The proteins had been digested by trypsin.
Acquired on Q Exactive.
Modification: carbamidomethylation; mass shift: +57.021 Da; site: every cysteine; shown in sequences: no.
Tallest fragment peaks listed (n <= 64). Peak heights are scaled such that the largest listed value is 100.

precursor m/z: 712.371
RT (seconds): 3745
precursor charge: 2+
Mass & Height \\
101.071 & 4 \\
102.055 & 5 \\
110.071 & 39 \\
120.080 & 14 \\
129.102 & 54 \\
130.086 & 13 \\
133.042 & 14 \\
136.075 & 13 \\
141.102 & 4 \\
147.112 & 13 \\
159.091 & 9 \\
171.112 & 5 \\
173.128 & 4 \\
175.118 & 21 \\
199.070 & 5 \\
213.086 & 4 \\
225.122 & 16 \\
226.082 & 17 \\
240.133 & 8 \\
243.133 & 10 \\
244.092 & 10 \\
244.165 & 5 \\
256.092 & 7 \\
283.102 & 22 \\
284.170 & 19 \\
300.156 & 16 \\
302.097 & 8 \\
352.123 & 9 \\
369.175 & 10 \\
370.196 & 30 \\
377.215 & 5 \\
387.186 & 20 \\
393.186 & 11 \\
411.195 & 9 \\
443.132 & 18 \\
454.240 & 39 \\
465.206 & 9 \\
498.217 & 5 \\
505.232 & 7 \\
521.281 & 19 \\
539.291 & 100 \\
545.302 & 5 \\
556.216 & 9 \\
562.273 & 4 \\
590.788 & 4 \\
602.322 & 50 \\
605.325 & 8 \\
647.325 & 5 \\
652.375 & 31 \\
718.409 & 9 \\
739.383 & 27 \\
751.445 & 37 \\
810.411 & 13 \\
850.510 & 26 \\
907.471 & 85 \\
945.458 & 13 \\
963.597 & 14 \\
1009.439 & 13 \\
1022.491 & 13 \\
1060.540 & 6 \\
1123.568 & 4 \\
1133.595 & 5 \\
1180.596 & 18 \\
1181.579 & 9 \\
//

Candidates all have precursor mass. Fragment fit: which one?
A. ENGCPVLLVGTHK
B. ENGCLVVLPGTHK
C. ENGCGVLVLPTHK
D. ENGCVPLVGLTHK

Choose B, ENGCLVVLPGTHK. Matched b and y ions per candidate: 4 for A, 8 for B, 4 for C and 4 for D.

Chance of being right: 0.99
What each peak is: 102.055 (a1+), 110.071 (Imm-H), 129.102 (y1-H2O+), 130.086 (y1-NH3+), 133.042 (Imm-C(cam)), 147.112 (y1+), 226.082 (b2-H2O+), 244.092 (b2+), 283.102 (b3-H2O+), 284.170 (y2+), 393.186 (internal PGTH), 443.132 (b4-H2O+), 521.281 (y5-H2O+), 539.291 (y5+), 556.216 (b5-H2O+), 652.375 (y6+), 751.445 (y7+), 850.510 (y8+), 963.597 (y9+), 1022.491 (b10-NH3+)